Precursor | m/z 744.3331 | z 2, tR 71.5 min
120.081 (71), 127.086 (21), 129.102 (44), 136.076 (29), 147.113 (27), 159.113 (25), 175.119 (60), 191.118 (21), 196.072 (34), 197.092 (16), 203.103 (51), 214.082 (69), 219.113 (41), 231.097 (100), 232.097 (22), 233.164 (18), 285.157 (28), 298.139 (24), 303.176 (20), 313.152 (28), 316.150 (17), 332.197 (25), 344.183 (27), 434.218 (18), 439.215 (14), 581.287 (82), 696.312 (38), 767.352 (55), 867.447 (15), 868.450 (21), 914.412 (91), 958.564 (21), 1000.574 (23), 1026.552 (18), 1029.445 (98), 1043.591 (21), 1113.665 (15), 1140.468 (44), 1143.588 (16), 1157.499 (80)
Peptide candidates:
  GSSVQDFADFMQR, probability 0.99
Formula: C63H94N18O22S
Calculated mass: 1486.6511 Da
Intensity explained: 56%
Cleavages seen: 10 of 12
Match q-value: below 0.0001
From protein: Mitochondrial proton/calcium exchanger protein (DPMN_163735, A0A9D4ETU7)
Species: Dreissena polymorpha
Precursor neutral mass: 1486.652 Da
Order taken from the database: G1-S3
Fragment assignments:
120.081 71 F immonium
127.086 21 unassigned
129.102 44 unassigned
136.076 29 unassigned
147.113 27 unassigned
159.113 25 unassigned
175.119 60 y1
191.118 21 internal-FA-CO
196.072 34 unassigned
197.092 16 unassigned
203.103 51 unassigned
214.082 69 b3-H2O
219.113 41 internal-FA
231.097 100 unassigned
232.097 22 b3
233.164 18 unassigned
285.157 28 unassigned
298.139 24 unassigned
303.176 20 y2
313.152 28 b4-H2O
316.150 17 unassigned
332.197 25 unassigned
344.183 27 unassigned
434.218 18 y3
439.215 14 unassigned
581.287 82 y4
696.312 38 y5
767.352 55 y6
867.447 15 unassigned
868.450 21 unassigned
914.412 91 y7
958.564 21 unassigned
1000.574 23 unassigned
1026.552 18 unassigned
1029.445 98 y8
1043.591 21 unassigned
1113.665 15 unassigned
1140.468 44 y9-NH3
1143.588 16 unassigned
1157.499 80 y9

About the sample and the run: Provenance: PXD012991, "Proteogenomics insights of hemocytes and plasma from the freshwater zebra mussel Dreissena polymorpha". Sample species: Dreissena polymorpha. Protease used: trypsin. Instrument = Q Exactive.